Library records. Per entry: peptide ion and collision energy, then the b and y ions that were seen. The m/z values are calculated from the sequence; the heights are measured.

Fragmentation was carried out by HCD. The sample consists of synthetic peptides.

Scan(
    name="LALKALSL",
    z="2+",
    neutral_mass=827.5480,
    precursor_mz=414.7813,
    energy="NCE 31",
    peaks={132.102: (87, "y1"), 185.128: (100, "b2"), 219.134: (78, "y2"), 298.213: (9, "b3"), 426.307: (43, "b4"), 497.345: (79, "b5"), 531.350: (68, "y5"), 610.429: (21, "b6"), 644.434: (98, "y6"), 697.461: (24, "b7"), 715.471: (70, "y7")}
)

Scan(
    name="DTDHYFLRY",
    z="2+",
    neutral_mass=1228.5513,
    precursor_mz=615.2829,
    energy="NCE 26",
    peaks={182.081: (6, "y1"), 217.082: (8, "b2"), 332.109: (2, "b3"), 338.182: (16, "y2"), 449.732: (100, "y6(2+)"), 451.266: (17, "y3"), 469.168: (47, "b4"), 507.246: (56, "y7(2+)"), 524.746: (60, "b8(2+)"), 557.769: (66, "y8(2+)"), 598.335: (68, "y4"), 632.231: (26, "b5"), 761.398: (76, "y5"), 779.299: (10, "b6"), 892.384: (6, "b7"), 898.457: (15, "y6"), 1013.484: (12, "y7"), 1048.485: (3, "b8")}
)

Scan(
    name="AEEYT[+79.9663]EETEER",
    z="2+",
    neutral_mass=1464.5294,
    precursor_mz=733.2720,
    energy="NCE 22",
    peaks={175.119: (20, "y1"), 201.087: (86, "b2"), 304.162: (53, "y2"), 330.130: (85, "b3"), 433.204: (26, "y3"), 493.193: (30, "b4"), 534.252: (83, "y4"), 633.232: (100, "y9(2+)"), 663.294: (79, "y5"), 697.753: (23, "y10(2+)"), 792.337: (46, "y6"), 932.292: (18, "b7"), 973.351: (67, "y7"), 1136.414: (72, "y8"), 1265.457: (27, "y9")}
)

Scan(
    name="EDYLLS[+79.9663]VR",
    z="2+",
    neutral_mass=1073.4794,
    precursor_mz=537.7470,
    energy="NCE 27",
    peaks={175.119: (30, "y1"), 245.077: (55, "b2"), 274.187: (36, "y2"), 334.181: (17, "y5(2+)"), 408.140: (43, "b3"), 415.712: (16, "y6(2+)"), 441.186: (100, "y3"), 554.270: (78, "y4"), 667.354: (55, "y5"), 830.417: (33, "y6"), 945.444: (7, "y7")}
)

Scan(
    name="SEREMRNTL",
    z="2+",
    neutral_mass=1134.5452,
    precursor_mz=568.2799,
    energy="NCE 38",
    peaks={132.102: (23, "y1"), 217.082: (57, "b2"), 233.150: (30, "y2"), 373.183: (45, "b3"), 395.187: (100, "b6(2+)"), 452.209: (32, "b7(2+)"), 460.243: (66, "y7(2+)"), 502.226: (41, "b4"), 502.733: (26, "b8(2+)"), 503.294: (11, "y4"), 524.764: (10, "y8(2+)"), 633.266: (45, "b5"), 634.334: (66, "y5"), 763.377: (79, "y6"), 789.367: (27, "b6")}
)

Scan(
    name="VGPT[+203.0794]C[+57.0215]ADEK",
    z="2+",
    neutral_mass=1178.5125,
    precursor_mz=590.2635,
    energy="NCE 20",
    peaks={147.113: (3, "y1"), 157.097: (10, "b2"), 276.155: (53, "y2"), 391.182: (3, "y3"), 462.219: (3, "y4"), 512.219: (100, "y7(2+)"), 540.729: (17, "y8(2+)"), 622.250: (7, "y5"), 904.372: (19, "b7"), 1023.430: (7, "y7"), 1080.451: (7, "y8")}
)

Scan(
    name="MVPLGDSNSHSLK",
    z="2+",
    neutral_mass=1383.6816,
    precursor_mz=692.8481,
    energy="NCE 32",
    peaks={147.113: (4, "y1"), 231.116: (9, "b2"), 260.197: (2, "y2"), 328.169: (1, "b3"), 347.229: (4, "y3"), 472.725: (4, "y9(2+)"), 484.288: (3, "y4"), 529.267: (10, "y10(2+)"), 571.320: (4, "y5"), 577.794: (100, "y11(2+)"), 627.328: (2, "y12(2+)"), 685.363: (2, "y6"), 772.395: (10, "y7"), 887.422: (7, "y8"), 944.443: (60, "y9"), 1057.527: (21, "y10"), 1154.580: (35, "y11")}
)

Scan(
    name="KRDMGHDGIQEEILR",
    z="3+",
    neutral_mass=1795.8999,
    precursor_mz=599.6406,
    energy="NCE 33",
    peaks={175.119: (73, "y1"), 285.203: (3, "b2"), 288.203: (30, "y2"), 363.179: (57, "b6(2+)"), 400.230: (14, "b3"), 401.287: (16, "y3"), 420.693: (53, "b7(2+)"), 449.203: (100, "b8(2+)"), 505.745: (34, "b9(2+)"), 530.330: (27, "y4"), 569.775: (19, "b10(2+)"), 588.292: (22, "b5"), 605.315: (8, "y10(2+)"), 634.296: (8, "b11(2+)"), 659.372: (44, "y5"), 698.817: (9, "b12(2+)"), 725.351: (11, "b6"), 755.359: (5, "b13(2+)"), 756.859: (2, "y13(2+)"), 787.431: (65, "y6"), 811.901: (3, "b14(2+)"), 840.378: (6, "b7"), 897.400: (8, "b8"), 900.515: (9, "y7"), 957.536: (29, "y8"), 1010.484: (6, "b9"), 1072.563: (17, "y9")}
)

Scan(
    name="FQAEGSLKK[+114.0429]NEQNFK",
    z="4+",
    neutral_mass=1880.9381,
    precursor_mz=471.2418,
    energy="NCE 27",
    peaks={147.113: (10, "y1"), 276.134: (41, "b2"), 294.181: (8, "y2"), 333.166: (1, "y5(2+)"), 347.171: (10, "b3"), 408.224: (14, "y3"), 421.567: (1, "y9(3+)"), 450.577: (4, "y10(3+)"), 469.584: (4, "y11(3+)"), 476.214: (2, "b4"), 511.257: (6, "y7(2+)"), 512.599: (3, "y12(3+)"), 530.262: (4, "b13(3+)"), 536.283: (26, "y4"), 575.304: (19, "y8(2+)"), 578.964: (5, "y14(3+)"), 579.285: (4, "b14(3+)"), 620.267: (3, "b6"), 631.846: (16, "y9(2+)"), 665.325: (7, "y5"), 675.362: (25, "y10(2+)"), 703.873: (100, "y11(2+)"), 768.394: (20, "y12(2+)"), 779.368: (10, "y6"), 803.913: (4, "y13(2+)"), 1021.506: (6, "y7")}
)

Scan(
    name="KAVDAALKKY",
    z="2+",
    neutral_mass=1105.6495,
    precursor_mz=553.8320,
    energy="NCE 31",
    peaks={182.081: (55, "y1"), 200.139: (20, "b2"), 299.208: (14, "b3"), 310.176: (80, "y2"), 414.235: (23, "b4"), 438.271: (20, "y3"), 463.295: (100, "b9(2+)"), 485.272: (9, "b5"), 489.785: (7, "y9(2+)"), 551.355: (7, "y4"), 556.309: (20, "b6"), 669.393: (45, "b7"), 693.429: (16, "y6"), 797.488: (55, "b8"), 808.456: (23, "y7"), 907.525: (32, "y8"), 978.562: (32, "y9")}
)

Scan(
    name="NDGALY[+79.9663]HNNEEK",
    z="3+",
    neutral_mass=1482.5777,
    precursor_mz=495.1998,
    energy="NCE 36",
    peaks={147.113: (55, "y1"), 230.077: (24, "b2"), 276.155: (27, "y2"), 287.099: (3, "b3"), 358.136: (4, "b4"), 385.675: (19, "y6(2+)"), 405.198: (4, "y3"), 507.190: (100, "y7(2+)"), 519.241: (19, "y4"), 563.732: (47, "y8(2+)"), 599.250: (14, "y9(2+)"), 627.761: (15, "y10(2+)"), 633.284: (38, "y5"), 770.343: (36, "y6"), 851.308: (14, "b7"), 1013.372: (22, "y7")}
)

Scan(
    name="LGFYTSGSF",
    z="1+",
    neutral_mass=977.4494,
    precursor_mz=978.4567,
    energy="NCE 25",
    peaks={253.118: (7, "y2"), 310.140: (23, "y3"), 318.181: (60, "b3"), 397.172: (16, "y4"), 481.245: (26, "b4"), 498.219: (100, "y5"), 582.292: (48, "b5"), 661.283: (61, "y6"), 669.324: (28, "b6"), 726.346: (35, "b7"), 808.351: (18, "y7"), 813.378: (61, "b8"), 865.373: (8, "y8")}
)

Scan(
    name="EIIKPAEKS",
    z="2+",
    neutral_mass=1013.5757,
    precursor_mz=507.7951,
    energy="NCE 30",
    peaks={106.050: (11, "y1"), 234.145: (30, "y2"), 243.134: (55, "b2"), 330.190: (6, "y6(2+)"), 356.218: (7, "b3"), 363.187: (7, "y3"), 386.732: (11, "y7(2+)"), 434.225: (4, "y4"), 443.274: (13, "y8(2+)"), 455.274: (14, "b8(2+)"), 531.277: (100, "y5"), 652.403: (52, "b6"), 659.372: (39, "y6"), 772.456: (57, "y7"), 781.445: (15, "b7")}
)